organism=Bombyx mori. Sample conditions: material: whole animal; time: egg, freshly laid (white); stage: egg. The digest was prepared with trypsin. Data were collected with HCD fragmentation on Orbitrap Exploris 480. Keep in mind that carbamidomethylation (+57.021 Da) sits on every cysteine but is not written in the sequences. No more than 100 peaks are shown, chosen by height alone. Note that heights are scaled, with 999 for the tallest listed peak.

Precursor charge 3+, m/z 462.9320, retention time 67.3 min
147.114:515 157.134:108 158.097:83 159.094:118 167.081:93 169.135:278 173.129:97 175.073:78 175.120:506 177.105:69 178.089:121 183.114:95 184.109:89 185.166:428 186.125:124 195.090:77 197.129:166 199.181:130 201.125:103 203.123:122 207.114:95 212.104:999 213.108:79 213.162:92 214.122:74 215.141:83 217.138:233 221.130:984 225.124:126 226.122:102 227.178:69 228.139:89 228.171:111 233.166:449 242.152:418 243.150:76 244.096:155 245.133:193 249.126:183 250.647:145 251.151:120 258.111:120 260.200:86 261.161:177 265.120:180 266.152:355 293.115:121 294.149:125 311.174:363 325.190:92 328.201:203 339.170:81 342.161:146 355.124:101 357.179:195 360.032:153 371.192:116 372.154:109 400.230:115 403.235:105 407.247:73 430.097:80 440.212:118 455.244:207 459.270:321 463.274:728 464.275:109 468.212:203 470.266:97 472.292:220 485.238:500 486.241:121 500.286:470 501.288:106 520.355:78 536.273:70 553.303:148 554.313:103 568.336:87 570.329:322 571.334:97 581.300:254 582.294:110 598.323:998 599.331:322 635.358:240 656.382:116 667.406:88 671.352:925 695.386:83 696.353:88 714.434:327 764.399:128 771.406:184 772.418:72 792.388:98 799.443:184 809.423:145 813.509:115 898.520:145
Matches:
1) FIINKDGVPVER (0.98)
Molecular formula: C63H103N17O18
Share of listed intensity explained: 17%
Protein match: Glutathione peroxidase (gpx, Q4H1F9)
Protein positions: 170-181
Species: Bombyx mori
Observed mass: 1385.774 Da
Order not shown by the fragments: F1-I2, I3-K5, G7-V8, V10-E11
Marked peaks: 175.120 -> y1; 233.166 -> a2; 243.150 -> b2-H2O; 250.647 -> y4^2; 261.161 -> b2; 403.235 -> y3; 500.286 -> y4; 501.288 -> y4 13C; 598.323 -> b11-NH3^2; 656.382 -> y6; 771.406 -> y7